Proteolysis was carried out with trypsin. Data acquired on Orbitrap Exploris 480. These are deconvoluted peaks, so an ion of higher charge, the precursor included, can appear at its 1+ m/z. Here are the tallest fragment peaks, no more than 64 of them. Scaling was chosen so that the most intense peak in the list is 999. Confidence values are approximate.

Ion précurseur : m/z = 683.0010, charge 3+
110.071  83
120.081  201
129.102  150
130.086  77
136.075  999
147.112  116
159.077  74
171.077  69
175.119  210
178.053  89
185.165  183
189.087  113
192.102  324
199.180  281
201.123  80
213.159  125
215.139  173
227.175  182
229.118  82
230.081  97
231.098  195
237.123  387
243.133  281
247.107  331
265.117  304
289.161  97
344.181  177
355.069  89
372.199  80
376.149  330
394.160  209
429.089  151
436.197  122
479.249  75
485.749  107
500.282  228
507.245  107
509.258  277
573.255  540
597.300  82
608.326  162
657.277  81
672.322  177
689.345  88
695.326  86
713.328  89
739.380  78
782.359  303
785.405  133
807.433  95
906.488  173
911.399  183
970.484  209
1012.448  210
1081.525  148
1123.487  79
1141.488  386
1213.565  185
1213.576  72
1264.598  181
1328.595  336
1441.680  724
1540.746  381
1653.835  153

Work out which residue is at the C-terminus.
That is arginine (R).

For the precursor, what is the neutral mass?
It is 2045.981 Da, since (m/z − 1.00728) × 3 gives that value.

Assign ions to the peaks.
175.119 y_1 | 289.161 y_2 | 436.197 y_3 | 573.255 y_4 | 672.322 y_5 | 785.405 y_6 | 970.484 y_8 | 485.749 y_8^2+ | 1213.576 y_10 | 1328.595 y_11 | 1441.680 y_12 | 1540.746 y_13 | 1653.835 y_14 | 265.117 b_2 | 394.160 b_3 | 507.245 b_4 | 372.199 y_3-64 | 509.258 y_4-64 | 608.326 y_5-64 | 906.488 y_8-64 | 1081.525 y_9-17 | 1264.598 y_11-64 | 247.107 b_2-18 | 376.149 b_3-18 | 237.123 a_2 | 479.249 a_4 | 185.165 int. LV-28 | 201.123 int. LD-28 | 213.159 int. LV | 215.139 int. EL-28 | 229.118 int. LD | 231.098 int. TE | 243.133 int. EL | 344.181 int. TEL | 110.071 imm. H | 136.075 imm. Y

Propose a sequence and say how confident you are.
* YTELVLDDQGQLVHM[+15.9949]NR (very strong, 99%)